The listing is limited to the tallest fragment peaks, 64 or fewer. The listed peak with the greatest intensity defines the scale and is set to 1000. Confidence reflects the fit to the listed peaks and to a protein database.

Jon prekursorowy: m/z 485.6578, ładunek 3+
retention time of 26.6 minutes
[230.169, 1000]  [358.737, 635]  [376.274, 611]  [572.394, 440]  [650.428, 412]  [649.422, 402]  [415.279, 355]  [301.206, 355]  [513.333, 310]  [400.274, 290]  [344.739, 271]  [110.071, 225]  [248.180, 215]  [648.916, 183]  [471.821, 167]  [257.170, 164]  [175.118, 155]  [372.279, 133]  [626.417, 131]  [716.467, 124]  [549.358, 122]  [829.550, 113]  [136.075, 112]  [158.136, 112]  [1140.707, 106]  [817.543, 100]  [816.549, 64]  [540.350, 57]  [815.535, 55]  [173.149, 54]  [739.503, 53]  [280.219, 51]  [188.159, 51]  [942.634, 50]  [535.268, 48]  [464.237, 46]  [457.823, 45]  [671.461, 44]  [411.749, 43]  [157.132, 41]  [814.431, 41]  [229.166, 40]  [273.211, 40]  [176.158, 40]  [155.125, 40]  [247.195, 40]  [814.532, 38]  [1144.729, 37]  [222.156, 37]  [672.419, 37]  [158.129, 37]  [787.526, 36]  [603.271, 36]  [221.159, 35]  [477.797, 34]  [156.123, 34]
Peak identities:
* 230.169 = whole tag
* 376.274 = y1
* 415.279 = b2
* 513.333 = y2
* 110.071 = immonium H
* 471.821 = b5++
* 257.170 = y2++
* 626.417 = y3
* 549.358 = y6++
* 829.550 = b4
* 540.350 = b6++
* 942.634 = b5
Sequences that fit: {"K[TMT6plex]GK[TMT6plex]GLHK[TMT6plex]": "possible, 40%", "[TMT6plex]-KGK[TMT6plex]GLHK[TMT6plex]": "unlikely, 5%"}
The doubt is over which residue is modified.

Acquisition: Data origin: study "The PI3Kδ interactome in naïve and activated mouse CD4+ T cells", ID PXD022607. Taxonomy: Mus musculus. Sample details: material: CD4+ T cell blasts; extract: streptavidin affinity purification; mixed: p110δ-AviTag vs control pull-down, unstimulated vs TCR-stimulated. Digested with trypsin. How were the spectra acquired? On Q Exactive Plus, using HCD.